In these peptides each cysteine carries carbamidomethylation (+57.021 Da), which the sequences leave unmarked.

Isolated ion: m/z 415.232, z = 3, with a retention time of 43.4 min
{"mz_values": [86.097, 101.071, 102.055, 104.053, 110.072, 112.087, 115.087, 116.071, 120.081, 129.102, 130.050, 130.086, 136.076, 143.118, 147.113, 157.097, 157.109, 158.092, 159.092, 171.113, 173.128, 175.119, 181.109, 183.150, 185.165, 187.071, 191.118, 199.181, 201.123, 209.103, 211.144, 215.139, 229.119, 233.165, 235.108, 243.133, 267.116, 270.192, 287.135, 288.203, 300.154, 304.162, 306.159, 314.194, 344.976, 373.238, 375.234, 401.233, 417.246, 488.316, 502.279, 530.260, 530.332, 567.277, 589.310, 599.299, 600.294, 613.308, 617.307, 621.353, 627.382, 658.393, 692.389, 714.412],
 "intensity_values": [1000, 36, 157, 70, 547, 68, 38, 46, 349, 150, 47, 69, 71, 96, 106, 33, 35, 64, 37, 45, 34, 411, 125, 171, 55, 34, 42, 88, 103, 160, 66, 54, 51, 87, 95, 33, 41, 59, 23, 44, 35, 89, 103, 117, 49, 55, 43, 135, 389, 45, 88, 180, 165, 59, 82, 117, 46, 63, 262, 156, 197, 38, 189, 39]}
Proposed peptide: RLMESPLLER (confident)
PTMs: none
Formula: C53H94N16O16S
Theoretical neutral mass: 1242.6754 Da
Matched intensity: 53%
Bond coverage: 8 of 9
Precursor neutral mass: 1242.674 Da
Order taken from the database: R1-L2
Ion assignments:
86.097: imm L/I
102.055: imm E
104.053: imm M
112.087: imm R-NH3
157.109: y1-H2O
158.092: y1-NH3
175.119: y1
183.150: PL-CO internal
201.123: b3²⁺
211.144: PL internal
215.139: LE-CO internal
243.133: LE internal
270.192: b2
287.135: y2-NH3
300.154: b5-H2O²⁺
304.162: y2
314.194: y5²⁺
373.238: a3
401.233: b3
417.246: y3
530.332: y4
589.310: a5
599.299: b5-H2O
617.307: b5
627.382: y5
714.412: y6

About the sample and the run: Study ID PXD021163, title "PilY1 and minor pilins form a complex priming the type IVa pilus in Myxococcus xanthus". Species sampled: Myxococcus xanthus DK 1622. Sample details: strain: DK1622 derivative. The digestion used trypsin. Instrument | Q Exactive.